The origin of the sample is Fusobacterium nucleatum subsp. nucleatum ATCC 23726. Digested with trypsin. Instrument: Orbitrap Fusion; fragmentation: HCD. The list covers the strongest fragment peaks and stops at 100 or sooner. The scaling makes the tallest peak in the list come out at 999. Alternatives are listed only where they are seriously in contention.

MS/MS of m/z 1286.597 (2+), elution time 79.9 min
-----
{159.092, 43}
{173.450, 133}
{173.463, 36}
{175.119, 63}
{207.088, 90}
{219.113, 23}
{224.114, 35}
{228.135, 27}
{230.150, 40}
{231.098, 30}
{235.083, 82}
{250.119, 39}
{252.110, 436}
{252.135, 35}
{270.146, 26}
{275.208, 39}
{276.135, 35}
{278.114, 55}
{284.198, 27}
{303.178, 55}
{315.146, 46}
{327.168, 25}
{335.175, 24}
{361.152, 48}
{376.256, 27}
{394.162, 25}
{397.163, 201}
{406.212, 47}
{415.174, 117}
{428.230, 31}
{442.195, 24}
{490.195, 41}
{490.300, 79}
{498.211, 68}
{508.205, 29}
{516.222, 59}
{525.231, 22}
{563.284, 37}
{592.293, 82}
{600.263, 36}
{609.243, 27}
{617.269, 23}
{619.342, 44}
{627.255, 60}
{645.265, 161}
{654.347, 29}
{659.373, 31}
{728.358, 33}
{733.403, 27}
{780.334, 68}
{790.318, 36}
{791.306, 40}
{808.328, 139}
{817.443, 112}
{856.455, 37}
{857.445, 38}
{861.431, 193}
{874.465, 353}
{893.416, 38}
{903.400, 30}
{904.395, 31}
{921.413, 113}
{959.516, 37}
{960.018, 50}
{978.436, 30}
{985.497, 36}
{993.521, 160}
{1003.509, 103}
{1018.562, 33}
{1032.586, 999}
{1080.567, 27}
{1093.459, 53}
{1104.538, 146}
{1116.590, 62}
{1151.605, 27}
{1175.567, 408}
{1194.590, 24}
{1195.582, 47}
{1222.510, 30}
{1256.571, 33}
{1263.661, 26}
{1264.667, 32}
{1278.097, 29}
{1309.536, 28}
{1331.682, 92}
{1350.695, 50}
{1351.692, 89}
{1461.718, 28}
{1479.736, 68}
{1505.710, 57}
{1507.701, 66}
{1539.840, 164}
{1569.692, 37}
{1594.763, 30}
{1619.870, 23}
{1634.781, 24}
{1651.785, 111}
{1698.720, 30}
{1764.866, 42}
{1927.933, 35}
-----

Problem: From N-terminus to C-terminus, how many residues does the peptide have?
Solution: A total of 22 residues.

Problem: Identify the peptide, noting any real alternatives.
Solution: HNYTEYLGDESFLEGPTENTKK - high

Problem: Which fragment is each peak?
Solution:
- 275.208: y2
- 376.256: y3
- 490.300: y4
- 619.342: y5
- 817.443: y7
- 874.465: y8
- 1003.509: y9
- 1116.590: y10
- 1263.661: y11
- 1350.695: y12
- 1479.736: y13
- 1594.763: y14
- 1651.785: y15
- 1764.866: y16
- 1927.933: y17
- 252.110: b2
- 415.174: b3
- 516.222: b4
- 645.265: b5
- 808.328: b6
- 921.413: b7
- 978.436: b8
- 1093.459: b9
- 1222.510: b10
- 1309.536: b11
- 1569.692: b13
- 1698.720: b14
- 856.455: y8-H2O
- 857.445: y8-NH3
- 985.497: y9-H2O
- 1461.718: y13-H2O
- 235.083: b2-NH3
- 397.163: b3-H2O
- 498.211: b4-H2O
- 627.255: b5-H2O
- 790.318: b6-H2O
- 791.306: b6-NH3
- 903.400: b7-H2O
- 224.114: a2
- 617.269: a5
- 780.334: a6
- 893.416: a7
- 230.150: internal-TK
- 231.098: internal-TE
- 250.119: internal-NY-CO
- 278.114: internal-NY
- 394.162: internal-YTE
- 442.195: internal-PTEN
- 508.205: internal-NYTE
- 1264.667: y11+i

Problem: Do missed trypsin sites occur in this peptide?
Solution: 1, C-terminal to K21.